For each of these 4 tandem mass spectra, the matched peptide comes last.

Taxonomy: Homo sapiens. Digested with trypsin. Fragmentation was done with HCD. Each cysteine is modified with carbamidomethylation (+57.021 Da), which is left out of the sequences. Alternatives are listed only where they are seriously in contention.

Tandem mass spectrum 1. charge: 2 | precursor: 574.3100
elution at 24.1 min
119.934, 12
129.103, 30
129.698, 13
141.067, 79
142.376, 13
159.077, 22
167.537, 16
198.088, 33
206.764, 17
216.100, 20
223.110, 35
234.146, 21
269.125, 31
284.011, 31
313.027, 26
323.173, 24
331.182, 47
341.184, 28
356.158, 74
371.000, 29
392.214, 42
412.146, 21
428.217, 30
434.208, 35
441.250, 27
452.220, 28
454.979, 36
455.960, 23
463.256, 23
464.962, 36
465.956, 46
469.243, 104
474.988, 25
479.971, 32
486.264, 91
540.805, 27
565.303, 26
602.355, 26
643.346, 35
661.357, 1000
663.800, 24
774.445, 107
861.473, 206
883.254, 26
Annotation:
  129.103 y1-H2O
  141.067 b2-H2O
  159.077 b2
  198.088 internal QS-H2O
  216.100 internal QS
  234.146 y2
  269.125 b3-H2O
  331.182 y7 2+
  356.158 b4-H2O
  392.214 y4
  428.217 internal PTASA
  463.256 y5
  469.243 b5-H2O
  486.264 y10-H2O 2+
  565.303 precursor-H2O 2+
  643.346 y7-H2O
  661.357 y7
  774.445 y8
  861.473 y9
Peptide: GTQSLPTASASK
Estimated confidence: fairly high
Other possibilities: none
Molecular formula: C47H82N14O19
Mass error: +15.1 ppm

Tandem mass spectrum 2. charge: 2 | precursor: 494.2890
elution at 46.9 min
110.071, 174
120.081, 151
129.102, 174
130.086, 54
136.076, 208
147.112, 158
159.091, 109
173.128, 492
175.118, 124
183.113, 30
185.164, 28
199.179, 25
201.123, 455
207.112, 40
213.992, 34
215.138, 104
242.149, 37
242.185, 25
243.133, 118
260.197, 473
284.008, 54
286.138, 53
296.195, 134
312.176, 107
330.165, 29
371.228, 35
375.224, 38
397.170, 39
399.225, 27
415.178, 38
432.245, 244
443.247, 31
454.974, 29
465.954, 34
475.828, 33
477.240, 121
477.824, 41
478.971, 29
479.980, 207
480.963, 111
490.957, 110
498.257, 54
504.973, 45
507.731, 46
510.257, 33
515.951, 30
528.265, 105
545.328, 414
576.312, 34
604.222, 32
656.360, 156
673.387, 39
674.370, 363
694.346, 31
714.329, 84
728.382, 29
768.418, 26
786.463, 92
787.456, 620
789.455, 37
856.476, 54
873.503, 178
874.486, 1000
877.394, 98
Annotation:
  129.102 y1-H2O
  130.086 y1-NH3
  147.112 y1
  173.128 a2
  183.113 b2-H2O
  201.123 b2
  215.138 internal LQ[+0.9840]-CO
  242.185 y2-H2O
  243.133 internal LQ[+0.9840]
  260.197 y2
  286.138 internal IGD
  296.195 b3-H2O
  330.165 internal SLQ[+0.9840]
  375.224 y3
  399.225 internal IGDI
  432.245 y4
  443.247 b4
  545.328 y5
  656.360 y6-H2O
  674.370 y6
  728.382 b7
  787.456 y7
  856.476 y8-H2O
  874.486 y8
Peptide: ISLQ[+0.9840]IGDIK
Estimated confidence: high
Other possibilities: none
Molecular formula: C44H78N10O15
Mass error: -1.4 ppm

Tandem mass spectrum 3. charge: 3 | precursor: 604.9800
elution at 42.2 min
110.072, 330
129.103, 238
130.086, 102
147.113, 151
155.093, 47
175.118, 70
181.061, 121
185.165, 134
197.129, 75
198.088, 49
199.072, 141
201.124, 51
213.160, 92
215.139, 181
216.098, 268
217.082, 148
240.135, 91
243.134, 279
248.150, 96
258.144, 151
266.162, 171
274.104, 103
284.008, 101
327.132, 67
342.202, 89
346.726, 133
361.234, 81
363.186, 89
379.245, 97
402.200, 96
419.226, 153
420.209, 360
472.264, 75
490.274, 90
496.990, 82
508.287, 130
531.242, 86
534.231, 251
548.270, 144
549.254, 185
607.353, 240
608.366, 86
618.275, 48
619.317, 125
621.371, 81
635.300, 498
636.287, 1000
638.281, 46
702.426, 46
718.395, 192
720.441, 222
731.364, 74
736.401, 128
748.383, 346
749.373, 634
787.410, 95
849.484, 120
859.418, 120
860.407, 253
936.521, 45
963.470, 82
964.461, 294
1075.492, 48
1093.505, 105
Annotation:
  110.072 immonium H
  129.103 y1-H2O
  130.086 y1-NH3
  147.113 y1
  185.165 internal VL-CO
  198.088 internal SQ-H2O
  199.072 internal ES-H2O
  201.124 internal LS
  213.160 internal VL
  215.139 internal LE-CO
  216.098 internal SQ
  217.082 internal ES
  243.134 internal LE
  248.150 b2-H2O
  258.144 y2-H2O
  266.162 b2
  274.104 internal SEG
  342.202 internal LEV
  361.234 b3-H2O
  363.186 y3
  379.245 b3
  402.200 y4-H2O
  420.209 y4
  490.274 b4-H2O
  508.287 b4
  531.242 y5-H2O
  549.254 y5
  607.353 b5
  618.275 y6-H2O
  636.287 y6
  702.426 b6-H2O
  720.441 b6
  731.364 y7-H2O
  749.373 y7
  849.484 b7
  859.418 y8-H2O
  860.407 y8-NH3
  936.521 b8
  964.461 y9
  1075.492 y10-H2O
  1093.505 y10
Peptide: HKLEVLESQLSEGSQ[+0.9840]K
Estimated confidence: fairly high
Other possibilities: none
Molecular formula: C77H129N21O29
Mass error: -4.6 ppm

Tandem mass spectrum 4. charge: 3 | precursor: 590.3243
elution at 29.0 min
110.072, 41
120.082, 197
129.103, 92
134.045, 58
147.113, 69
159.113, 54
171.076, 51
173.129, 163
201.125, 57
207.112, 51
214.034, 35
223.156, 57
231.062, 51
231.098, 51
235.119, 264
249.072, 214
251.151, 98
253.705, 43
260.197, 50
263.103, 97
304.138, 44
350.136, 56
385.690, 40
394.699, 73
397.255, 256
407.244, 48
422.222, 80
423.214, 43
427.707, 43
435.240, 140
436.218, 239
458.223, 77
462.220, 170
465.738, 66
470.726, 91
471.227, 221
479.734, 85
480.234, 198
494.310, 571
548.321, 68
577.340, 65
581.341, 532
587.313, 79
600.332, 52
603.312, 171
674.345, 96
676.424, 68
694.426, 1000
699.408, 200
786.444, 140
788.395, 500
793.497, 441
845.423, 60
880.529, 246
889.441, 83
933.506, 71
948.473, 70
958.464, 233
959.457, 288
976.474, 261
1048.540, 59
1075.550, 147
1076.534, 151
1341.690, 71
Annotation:
  110.072 immonium H
  129.103 y1-H2O
  147.113 y1
  173.129 a2
  201.125 b2
  223.156 internal HI-CO
  231.098 internal TE
  235.119 internal PH
  251.151 internal HI
  260.197 y2
  385.690 b7-H2O 2+
  394.699 b7 2+
  397.255 y3
  435.240 internal LSPH
  436.218 b8-H2O 2+
  479.734 b9-H2O 2+
  480.234 b9-NH3 2+
  494.310 y4
  548.321 y10 2+
  581.341 y5
  587.313 b5
  674.345 b6
  676.424 y6-H2O
  694.426 y6
  788.395 b7
  793.497 y7
  880.529 y8
  889.441 b8
  948.473 a9
  958.464 b9-H2O
  959.457 b9-NH3
  976.474 b9
  1075.550 b10
Peptide: SLRTESNTSVLSPHIK
Estimated confidence: high
Other possibilities: none
Molecular formula: C75H129N23O26
Mass error: +1.8 ppm